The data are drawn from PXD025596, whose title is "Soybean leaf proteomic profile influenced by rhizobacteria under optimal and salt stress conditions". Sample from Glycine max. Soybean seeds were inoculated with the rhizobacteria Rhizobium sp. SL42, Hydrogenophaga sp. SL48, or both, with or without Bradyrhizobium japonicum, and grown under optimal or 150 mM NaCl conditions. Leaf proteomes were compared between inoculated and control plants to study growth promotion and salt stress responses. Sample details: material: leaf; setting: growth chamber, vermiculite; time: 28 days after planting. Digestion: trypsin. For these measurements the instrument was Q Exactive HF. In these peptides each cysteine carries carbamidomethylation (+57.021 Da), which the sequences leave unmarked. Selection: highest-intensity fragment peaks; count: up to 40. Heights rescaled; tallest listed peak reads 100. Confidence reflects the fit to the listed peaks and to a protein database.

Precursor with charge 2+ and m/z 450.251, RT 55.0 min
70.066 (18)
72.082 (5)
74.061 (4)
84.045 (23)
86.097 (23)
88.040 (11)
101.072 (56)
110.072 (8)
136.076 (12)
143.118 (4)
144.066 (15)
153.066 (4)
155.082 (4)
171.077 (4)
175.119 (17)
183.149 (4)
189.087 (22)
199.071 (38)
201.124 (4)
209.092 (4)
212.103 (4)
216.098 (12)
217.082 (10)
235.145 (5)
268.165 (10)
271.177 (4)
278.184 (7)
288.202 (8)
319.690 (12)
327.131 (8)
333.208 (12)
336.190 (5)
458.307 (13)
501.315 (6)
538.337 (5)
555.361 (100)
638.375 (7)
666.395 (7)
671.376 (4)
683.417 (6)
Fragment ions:
175.119	y1
288.202	y2
458.307	y4
555.361	y5
278.184	y5++
683.417	y6
217.082	b2
271.177	y2-NH3
538.337	y5-NH3
666.395	y6-NH3
199.071	b2-H2O
327.131	b3-H2O
88.040	a1
189.087	a2
155.082	internal PG
268.165	internal PGL
70.066	imm. P
74.061	imm. T
84.045	imm. Q-NH3
86.097	imm. L/I
101.072	imm. Q
Match: DTQPGLLR
Match confidence: 0.99
PTMs: none; Theoretical neutral mass: 898.4872 Da; Share of listed intensity explained: 75%; Bonds covered: 5 of 7; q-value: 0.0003